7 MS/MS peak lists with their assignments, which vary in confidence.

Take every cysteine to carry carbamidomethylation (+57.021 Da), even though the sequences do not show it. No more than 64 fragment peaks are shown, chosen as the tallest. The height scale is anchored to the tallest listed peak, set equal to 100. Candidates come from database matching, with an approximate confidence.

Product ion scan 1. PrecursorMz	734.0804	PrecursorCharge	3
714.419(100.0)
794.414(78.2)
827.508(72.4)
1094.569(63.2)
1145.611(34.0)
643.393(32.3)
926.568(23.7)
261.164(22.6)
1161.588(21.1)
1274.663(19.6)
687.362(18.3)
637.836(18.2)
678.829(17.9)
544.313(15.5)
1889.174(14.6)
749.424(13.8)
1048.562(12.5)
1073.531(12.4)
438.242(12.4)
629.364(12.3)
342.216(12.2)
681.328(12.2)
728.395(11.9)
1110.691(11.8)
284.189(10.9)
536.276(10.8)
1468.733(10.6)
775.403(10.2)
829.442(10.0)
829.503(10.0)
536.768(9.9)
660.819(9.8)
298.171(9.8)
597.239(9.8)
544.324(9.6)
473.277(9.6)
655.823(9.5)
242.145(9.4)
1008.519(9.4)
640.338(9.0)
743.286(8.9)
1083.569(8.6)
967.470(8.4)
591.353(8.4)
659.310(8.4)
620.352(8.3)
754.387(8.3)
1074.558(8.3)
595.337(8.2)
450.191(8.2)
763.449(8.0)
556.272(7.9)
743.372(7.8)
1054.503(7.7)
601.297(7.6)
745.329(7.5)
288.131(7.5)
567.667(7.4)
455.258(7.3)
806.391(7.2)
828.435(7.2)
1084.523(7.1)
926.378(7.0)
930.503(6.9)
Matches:
  KLDELQEFSAIVLAVAGLQR | high, 90%
Bond coverage: 8 of 19
Protein match: Porphobilinogen deaminase (Hmbs, P22907)
Species: Mus musculus
Peak identities: 473.277 -> y4 | 536.768 -> b9-18^2+ | 544.324 -> y5 | 637.836 -> b11^2+ | 643.393 -> y6 | 687.362 -> b12^2+ | 714.419 -> y7 | 728.395 -> parent-17^3+ | 827.508 -> y8 | 926.568 -> y9 | 1073.531 -> b9-17 | 1110.691 -> y11 | 1161.588 -> b10 | 1274.663 -> b11

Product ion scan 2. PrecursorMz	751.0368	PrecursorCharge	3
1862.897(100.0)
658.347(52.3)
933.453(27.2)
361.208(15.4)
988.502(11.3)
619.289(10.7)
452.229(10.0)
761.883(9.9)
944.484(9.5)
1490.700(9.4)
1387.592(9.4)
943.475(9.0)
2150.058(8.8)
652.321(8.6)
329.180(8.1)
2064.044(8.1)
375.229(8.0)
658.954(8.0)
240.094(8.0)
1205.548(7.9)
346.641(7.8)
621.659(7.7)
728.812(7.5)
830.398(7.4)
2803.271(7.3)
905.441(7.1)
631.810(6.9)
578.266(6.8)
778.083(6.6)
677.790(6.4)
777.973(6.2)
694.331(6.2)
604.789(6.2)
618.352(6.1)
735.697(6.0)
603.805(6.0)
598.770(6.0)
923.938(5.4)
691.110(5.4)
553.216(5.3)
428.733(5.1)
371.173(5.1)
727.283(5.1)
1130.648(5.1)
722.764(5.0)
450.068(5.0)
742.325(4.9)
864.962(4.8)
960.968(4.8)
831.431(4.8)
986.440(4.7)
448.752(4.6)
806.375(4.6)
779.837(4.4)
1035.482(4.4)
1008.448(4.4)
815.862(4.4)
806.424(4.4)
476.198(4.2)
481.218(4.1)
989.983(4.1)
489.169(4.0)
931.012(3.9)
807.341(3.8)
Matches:
  TSSLPENQHSNILGDPGESLR | high, 90%
Bond coverage: 8 of 20
Protein match: Proline-rich protein 15 (Prr15, Q9D1T5)
Species: Mus musculus
Peak identities: 375.229 -> y3 | 658.347 -> y6 | 761.883 -> y14^2+ | 830.398 -> y8 | 943.475 -> y9 | 944.484 -> y9 13C | 988.502 -> y18^2+ | 1862.897 -> y17 | 2150.058 -> y20

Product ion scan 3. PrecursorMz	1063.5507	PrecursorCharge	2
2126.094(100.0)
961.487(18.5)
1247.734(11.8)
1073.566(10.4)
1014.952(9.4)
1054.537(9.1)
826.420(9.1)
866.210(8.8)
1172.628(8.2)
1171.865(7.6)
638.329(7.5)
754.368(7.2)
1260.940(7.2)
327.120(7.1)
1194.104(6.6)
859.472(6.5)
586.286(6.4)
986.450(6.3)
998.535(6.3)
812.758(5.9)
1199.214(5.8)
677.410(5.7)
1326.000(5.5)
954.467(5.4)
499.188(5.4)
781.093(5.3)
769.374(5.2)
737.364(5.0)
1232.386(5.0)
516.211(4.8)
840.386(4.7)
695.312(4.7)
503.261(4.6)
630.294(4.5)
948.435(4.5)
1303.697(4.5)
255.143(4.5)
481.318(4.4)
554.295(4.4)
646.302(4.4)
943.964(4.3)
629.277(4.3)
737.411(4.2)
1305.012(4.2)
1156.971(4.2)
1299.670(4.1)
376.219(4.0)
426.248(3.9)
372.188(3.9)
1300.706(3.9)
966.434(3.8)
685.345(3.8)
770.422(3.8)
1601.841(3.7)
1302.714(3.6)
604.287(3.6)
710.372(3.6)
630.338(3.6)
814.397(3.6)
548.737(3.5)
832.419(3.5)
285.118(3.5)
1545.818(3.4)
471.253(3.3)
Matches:
  APDLQGMLQVLQEVTEAQR | high, 90%
Bond coverage: 6 of 18
Peak identities: 503.261 -> y4 | 695.312 -> b7-18 | 826.420 -> b8 | 832.419 -> y7 | 954.467 -> b9 | 1054.537 -> parent-18^2+ | 1073.566 -> y9 | 1172.628 -> y10 | 1300.706 -> y11 | 1601.841 -> y14 | 2126.094 -> parent

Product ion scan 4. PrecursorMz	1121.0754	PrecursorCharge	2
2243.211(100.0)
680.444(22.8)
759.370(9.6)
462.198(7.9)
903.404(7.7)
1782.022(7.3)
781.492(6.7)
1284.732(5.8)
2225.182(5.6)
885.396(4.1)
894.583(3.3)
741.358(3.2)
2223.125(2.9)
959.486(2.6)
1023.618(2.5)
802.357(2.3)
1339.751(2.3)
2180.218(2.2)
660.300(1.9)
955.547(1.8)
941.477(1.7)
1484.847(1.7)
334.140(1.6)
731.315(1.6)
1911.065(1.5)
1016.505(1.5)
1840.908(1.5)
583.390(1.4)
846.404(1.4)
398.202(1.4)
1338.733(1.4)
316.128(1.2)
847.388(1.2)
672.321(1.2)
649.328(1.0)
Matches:
  LSQTDEGATPPIEAALLDFPR | low, 60%
Peak identities: 731.315 -> b7 | 802.357 -> b8 | 885.396 -> b9-18 | 903.404 -> b9 | 1338.733 -> y12

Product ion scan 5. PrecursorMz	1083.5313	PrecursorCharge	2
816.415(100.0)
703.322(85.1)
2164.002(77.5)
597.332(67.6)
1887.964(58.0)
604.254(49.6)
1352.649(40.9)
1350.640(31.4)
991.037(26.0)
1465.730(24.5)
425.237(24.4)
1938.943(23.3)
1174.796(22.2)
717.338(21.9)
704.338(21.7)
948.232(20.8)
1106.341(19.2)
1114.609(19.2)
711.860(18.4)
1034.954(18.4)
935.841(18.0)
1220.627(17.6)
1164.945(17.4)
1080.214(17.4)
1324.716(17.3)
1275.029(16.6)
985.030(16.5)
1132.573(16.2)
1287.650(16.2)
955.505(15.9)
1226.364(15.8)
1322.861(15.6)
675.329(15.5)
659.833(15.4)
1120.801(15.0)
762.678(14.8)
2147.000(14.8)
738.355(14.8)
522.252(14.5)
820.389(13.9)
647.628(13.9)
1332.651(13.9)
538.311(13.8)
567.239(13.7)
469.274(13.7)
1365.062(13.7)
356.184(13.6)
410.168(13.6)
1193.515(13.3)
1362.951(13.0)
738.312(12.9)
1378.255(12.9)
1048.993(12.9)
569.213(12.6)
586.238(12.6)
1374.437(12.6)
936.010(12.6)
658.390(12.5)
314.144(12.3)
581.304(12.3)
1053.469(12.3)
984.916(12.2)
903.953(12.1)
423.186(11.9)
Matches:
  DYPDLVLPNFDMLYSHVK | low, 60%
Peak identities: 425.237 -> int. PDLV | 586.238 -> b5-18 | 604.254 -> b5 | 675.329 -> a6 | 703.322 -> b6 | 816.415 -> b7 | 1332.651 -> y11-18 | 1350.640 -> y11 | 1887.964 -> y16

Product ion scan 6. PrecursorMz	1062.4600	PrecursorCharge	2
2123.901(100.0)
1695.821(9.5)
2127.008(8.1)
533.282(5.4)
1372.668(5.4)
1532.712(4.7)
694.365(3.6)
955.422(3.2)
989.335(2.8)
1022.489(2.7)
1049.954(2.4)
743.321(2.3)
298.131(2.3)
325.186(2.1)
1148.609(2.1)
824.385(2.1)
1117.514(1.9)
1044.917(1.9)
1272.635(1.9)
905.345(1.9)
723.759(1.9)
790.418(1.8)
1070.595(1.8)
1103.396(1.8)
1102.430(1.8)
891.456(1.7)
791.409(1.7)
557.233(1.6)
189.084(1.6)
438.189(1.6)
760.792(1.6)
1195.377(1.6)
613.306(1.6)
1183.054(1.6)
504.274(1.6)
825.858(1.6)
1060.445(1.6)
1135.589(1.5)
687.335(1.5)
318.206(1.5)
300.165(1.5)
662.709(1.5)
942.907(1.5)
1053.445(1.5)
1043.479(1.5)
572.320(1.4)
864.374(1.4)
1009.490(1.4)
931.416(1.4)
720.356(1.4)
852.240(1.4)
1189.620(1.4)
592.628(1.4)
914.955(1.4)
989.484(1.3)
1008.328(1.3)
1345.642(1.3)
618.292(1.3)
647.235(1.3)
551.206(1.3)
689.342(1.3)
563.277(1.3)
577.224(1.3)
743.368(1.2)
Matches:
  SEEMDMEHIMTWATDVAK | high, 90%
Bond coverage: 8 of 17
Protein match: Mitogen-activated protein kinase kinase kinase 20 (Map3k20, Q9ESL4)
Species: Mus musculus
Peak identities: 189.084 -> a2 | 760.792 -> b12^2+ | 790.418 -> y7 | 824.385 -> y14^2+ | 891.456 -> y8 | 989.335 -> b8 | 1022.489 -> y9 | 1053.445 -> parent-18^2+ | 1102.430 -> b9 | 1135.589 -> y10 | 1272.635 -> y11 | 1532.712 -> y13 | 2123.901 -> parent

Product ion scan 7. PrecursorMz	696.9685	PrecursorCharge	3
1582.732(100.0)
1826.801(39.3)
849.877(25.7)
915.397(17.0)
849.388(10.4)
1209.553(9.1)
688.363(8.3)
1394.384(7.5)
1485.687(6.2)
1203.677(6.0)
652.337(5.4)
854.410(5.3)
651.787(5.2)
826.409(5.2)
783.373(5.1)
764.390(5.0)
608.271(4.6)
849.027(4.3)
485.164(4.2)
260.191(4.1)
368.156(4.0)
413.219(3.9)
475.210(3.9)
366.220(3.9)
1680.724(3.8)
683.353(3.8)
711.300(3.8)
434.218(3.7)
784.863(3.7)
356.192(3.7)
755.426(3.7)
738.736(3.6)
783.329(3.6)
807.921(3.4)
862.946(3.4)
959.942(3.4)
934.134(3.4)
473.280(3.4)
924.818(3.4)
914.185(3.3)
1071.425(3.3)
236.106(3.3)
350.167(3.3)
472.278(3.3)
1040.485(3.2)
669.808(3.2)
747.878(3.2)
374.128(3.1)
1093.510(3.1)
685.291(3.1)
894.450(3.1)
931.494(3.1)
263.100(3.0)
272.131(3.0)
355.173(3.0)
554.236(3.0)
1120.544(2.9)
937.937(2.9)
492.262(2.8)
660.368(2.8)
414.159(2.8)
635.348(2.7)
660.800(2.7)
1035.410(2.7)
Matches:
  DFEDPFERCEEYLSPR | very high, 99%
Bond coverage: 8 of 15
Protein match: Spermatogenesis-associated protein 6 (Spata6, Q3U6K5)
Species: Mus musculus
Peak identities: 263.100 -> b2 | 374.128 -> b3-18 | 635.348 -> y5 | 660.800 -> y10-18^2+ | 669.808 -> y10^2+ | 764.390 -> y6 | 849.388 -> y13^2+ | 1209.553 -> y9 | 1485.687 -> y11 | 1582.732 -> y12 | 1680.724 -> y13-17 | 1826.801 -> y14

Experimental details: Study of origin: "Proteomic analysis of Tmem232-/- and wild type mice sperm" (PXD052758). The sample derives from Mus musculus. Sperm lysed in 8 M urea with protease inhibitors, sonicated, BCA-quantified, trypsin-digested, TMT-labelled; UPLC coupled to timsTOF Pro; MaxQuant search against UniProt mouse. Digestion: trypsin. Acquisition instrument: timsTOF Pro. Fragment peaks have been charge-reduced to 1+ wherever their charge could be determined.